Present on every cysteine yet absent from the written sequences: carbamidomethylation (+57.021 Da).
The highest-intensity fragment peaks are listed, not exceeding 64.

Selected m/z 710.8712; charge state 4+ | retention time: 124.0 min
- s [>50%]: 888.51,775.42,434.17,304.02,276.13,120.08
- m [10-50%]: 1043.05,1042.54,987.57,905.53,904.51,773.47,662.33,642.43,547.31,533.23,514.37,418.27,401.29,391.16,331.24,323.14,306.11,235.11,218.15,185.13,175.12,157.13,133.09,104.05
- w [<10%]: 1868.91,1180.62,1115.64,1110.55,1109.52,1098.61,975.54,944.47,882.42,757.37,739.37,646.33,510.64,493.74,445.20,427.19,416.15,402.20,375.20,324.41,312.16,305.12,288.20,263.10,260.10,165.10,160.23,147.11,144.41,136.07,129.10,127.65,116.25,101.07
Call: ALENTLDPVIGRDDEINAMMQILIR (90%)
PTMs: none
Mass error: -0.5 ppm
Bond coverage: 10 of 24
Taxon: Helicobacter cinaedi
Order not shown by the fragments: A1-L2, E3-D7, P8-N17
Peak annotations: 773.47 y6 | 642.43 y5 | 157.13 a2 | 904.51 y7 | 401.29 y3 | 514.37 y4 | 1042.54 y18(2+) | 175.12 y1 | 104.05 imm M | 185.13 b2 | 975.54 y8 | 288.20 y2 | 312.16 internal DPV | 757.37 b7 | 739.37 b7-H2O | 101.07 imm Q

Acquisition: Species of origin: Helicobacter cinaedi CCUG 18818 = ATCC BAA-847. Bacterial cells lysed in SDS/urea, reduced with DTT, alkylated with iodoacetamide, trypsin digested, StageTip desalted; nanoLC on 50 cm C18 column, Q Exactive HF-X DDA top-15 HCD; Mascot and X! Tandem search. Protease: trypsin.